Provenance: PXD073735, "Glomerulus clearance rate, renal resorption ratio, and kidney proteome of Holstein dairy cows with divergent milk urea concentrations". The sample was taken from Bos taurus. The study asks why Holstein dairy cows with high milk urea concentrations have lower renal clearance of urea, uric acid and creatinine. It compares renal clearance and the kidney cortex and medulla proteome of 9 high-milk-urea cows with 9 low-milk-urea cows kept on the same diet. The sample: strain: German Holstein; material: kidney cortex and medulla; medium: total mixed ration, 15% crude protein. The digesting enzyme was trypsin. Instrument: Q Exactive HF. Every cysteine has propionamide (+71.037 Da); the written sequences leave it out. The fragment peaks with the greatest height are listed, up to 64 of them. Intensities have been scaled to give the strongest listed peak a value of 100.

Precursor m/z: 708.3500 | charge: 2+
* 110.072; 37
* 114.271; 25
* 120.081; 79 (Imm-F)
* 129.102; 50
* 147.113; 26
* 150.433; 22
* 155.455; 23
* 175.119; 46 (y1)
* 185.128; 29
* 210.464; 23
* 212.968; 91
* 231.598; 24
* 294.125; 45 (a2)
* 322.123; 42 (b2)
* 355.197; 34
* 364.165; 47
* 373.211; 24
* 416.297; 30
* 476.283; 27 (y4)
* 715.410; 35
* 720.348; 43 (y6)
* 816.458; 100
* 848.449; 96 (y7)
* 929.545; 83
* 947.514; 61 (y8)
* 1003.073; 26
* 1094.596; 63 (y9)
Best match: FCFVKDESTLR [0.99]
Elemental formula: C63H98N16O19S
Monoisotopic mass: 1414.6915 Da
Mass error: -4.3 ppm
Intensity explained: 41%
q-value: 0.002
Neutral mass: 1414.685 Da
Likely co-fragmented peptide: IASTILTSPDLRK, 2+, precursor 707.92. Ions: 147.113 [y1], 185.128 [b2], 373.211 [b4], 416.297 [y3], 715.410 [y6], 816.458 [y7], 929.545 [y8]